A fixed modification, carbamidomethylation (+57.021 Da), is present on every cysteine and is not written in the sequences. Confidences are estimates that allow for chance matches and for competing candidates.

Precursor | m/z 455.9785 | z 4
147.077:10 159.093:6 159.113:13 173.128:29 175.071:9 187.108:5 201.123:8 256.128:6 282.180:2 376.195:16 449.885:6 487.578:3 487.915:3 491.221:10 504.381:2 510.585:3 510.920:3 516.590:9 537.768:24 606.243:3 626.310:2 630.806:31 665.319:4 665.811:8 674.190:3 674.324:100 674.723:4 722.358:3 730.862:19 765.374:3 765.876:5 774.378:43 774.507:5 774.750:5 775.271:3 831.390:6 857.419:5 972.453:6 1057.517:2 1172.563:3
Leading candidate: SSVSLSWSRPKDDGGSR
Probability correct: 99%
Chemical formula: C75H121N25O28 | Cleavages seen: 10 of 16 | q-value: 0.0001 | Source protein: Titin (Ttn, A2ASS6) | Species: Mus musculus | Order not shown by the fragments: S8-R9, P10-K11, G14-R17
Peak assignments:
y4 376.195
y5 491.221
y6 606.243
y8 831.390
y10 2+ 537.768
y11 2+ 630.806
y12 2+ 674.324
y12 3+ 449.885
y13 2+ 730.862
y13 3+ 487.578
y14 2+ 774.378
y14 3+ 516.590
b2 175.071
y10-NH3 1057.517
y12-H2O 2+ 665.319
y12-NH3 2+ 665.811
y13-NH3 2+ 722.358
y14-H2O 2+ 765.374
y14-NH3 2+ 765.876
b3-H2O 256.128
a2 147.077
int. SV-CO 159.113
int. SL-CO 173.128
int. SV 187.108
int. SL 201.123
imm W 159.093
y13 3+ M+1 487.915

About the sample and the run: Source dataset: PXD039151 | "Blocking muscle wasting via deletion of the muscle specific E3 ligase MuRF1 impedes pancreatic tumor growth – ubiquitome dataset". Sample organism: Mus musculus. enzyme=trypsin. Data were collected with HCD fragmentation on Orbitrap Fusion Lumos.